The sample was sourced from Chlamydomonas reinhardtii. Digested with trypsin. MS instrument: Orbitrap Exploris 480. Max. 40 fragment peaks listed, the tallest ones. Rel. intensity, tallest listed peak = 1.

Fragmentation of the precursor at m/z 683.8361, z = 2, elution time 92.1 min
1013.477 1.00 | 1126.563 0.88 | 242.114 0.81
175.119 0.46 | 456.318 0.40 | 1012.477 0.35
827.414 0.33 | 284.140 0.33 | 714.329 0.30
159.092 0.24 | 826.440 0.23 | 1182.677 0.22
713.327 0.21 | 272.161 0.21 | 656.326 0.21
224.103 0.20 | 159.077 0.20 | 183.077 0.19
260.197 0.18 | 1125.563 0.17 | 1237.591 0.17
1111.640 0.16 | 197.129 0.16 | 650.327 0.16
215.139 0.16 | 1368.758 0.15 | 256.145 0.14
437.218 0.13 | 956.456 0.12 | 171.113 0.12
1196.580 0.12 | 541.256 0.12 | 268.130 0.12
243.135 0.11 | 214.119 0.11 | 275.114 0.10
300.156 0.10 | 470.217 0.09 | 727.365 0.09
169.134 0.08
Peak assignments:
m/z 175.119: y(1) +R
m/z 437.218: y(3) +FD
m/z 713.327: y(5) +FE
m/z 1012.477: y(8) +GEI
m/z 1125.563: y(9) +L
m/z 242.114: b(2) +(+42.01)-AQ
m/z 224.103: b(2)-H2O
m/z 214.119: a(2)
m/z 300.156: LGE internal
Likeliest peptide: (+42.01)-AQLGEIFEFDR
Probability correct: 0.85
Alternative assignments: none close
Modified residues: acetylation on the N-terminus
Elemental formula: C62H91N15O20
Calculated mass: 1365.6565 Da
Error: +0.9 ppm
Share of listed intensity explained: 26%
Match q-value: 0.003
Protein match: Photosystem II CP47 reaction center protein (psbB, P37255)
Residues: 424-434
Taxon: Chlamydomonas reinhardtii
Residues the ladder does not order: A1-Q2, G4-I6, F7-E8, F9-D10